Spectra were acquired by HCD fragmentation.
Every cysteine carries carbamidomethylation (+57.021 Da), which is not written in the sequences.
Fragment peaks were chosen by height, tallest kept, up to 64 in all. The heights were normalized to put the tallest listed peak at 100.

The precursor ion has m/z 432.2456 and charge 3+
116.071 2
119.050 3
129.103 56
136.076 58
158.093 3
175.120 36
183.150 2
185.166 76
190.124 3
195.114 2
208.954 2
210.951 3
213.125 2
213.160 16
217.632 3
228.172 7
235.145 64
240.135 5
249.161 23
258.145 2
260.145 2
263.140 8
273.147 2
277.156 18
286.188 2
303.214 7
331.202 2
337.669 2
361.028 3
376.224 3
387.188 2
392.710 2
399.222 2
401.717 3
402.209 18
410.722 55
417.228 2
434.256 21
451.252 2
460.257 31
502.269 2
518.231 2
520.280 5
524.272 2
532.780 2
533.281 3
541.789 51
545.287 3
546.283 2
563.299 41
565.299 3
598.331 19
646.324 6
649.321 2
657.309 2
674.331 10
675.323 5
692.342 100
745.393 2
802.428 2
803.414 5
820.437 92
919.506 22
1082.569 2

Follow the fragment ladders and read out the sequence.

Taking the precursor at m/z 432.2456 with its charge of 3+, we get a neutral mass of 1293.715 Da.

y ladder, starting at 19.018 for water plus a proton, read from the C-terminus:
y1 175.120: +156.102 = R
y2 303.214: +128.094 = K
y3 434.256: +131.042 = M
y4 563.299: +129.043 = E
y5 692.342: +129.043 = E
y6 820.437: +128.095 = K
y7 919.506: +99.069 = V
y8 1082.569: +163.063 = Y
Remaining mass between the last y ion and MH+: 212.15 = a gap (could be L/I + V, in either order)

b series read N-terminus first; origin at a proton (1.007):
b2 213.160: +212.153 = a gap (could be L/I + V, in either order)
b3 376.224: +163.064 = Y

Result: (212.153 Da)YVKEEMKR, incomplete where a mass is shown.

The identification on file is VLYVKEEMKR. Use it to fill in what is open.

The gap of 212.153 is VL, calculated 212.152.
Peptide mass: 1293.711 Da (calculated).

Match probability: 0.99
Peaks accounted for:
| m/z | ion |
|---|---|
| 175.120 | y1 +R |
| 303.214 | y2 +K |
| 434.256 | y3 +M |
| 217.632 | y3 2+ |
| 563.299 | y4 +E |
| 692.342 | y5 +E |
| 820.437 | y6 +K |
| 410.722 | y6 2+ |
| 919.506 | y7 +V |
| 460.257 | y7 2+ |
| 1082.569 | y8 +Y |
| 541.789 | y8 2+ |
| 598.331 | y9 2+ +L |
| 399.222 | y9 3+ |
| 213.160 | b2 +VL |
| 376.224 | b3 +Y |
| 158.093 | y1-NH3 |
| 286.188 | y2-NH3 |
| 417.228 | y3-NH3 |
| 545.287 | y4-H2O |
| 273.147 | y4-H2O 2+ |
| 674.331 | y5-H2O |
| 337.669 | y5-H2O 2+ |
| 802.428 | y6-H2O |
| 803.414 | y6-NH3 |
| 401.717 | y6-H2O 2+ |
| 402.209 | y6-NH3 2+ |
| 451.252 | y7-H2O 2+ |
| 532.780 | y8-H2O 2+ |
| 533.281 | y8-NH3 2+ |
| 185.166 | a2 |
| 228.172 | int. VK |
| 235.145 | int. YV-CO |
| 240.135 | int. KE-H2O |
| 249.161 | int. LY-CO |
| 258.145 | int. KE |
| 260.145 | int. MK |
| 263.140 | int. YV |
| 277.156 | int. LY |
| 387.188 | int. KEE |
| 518.231 | int. KEEM |
| 520.280 | int. YVKE |
| 136.076 | imm(Y) |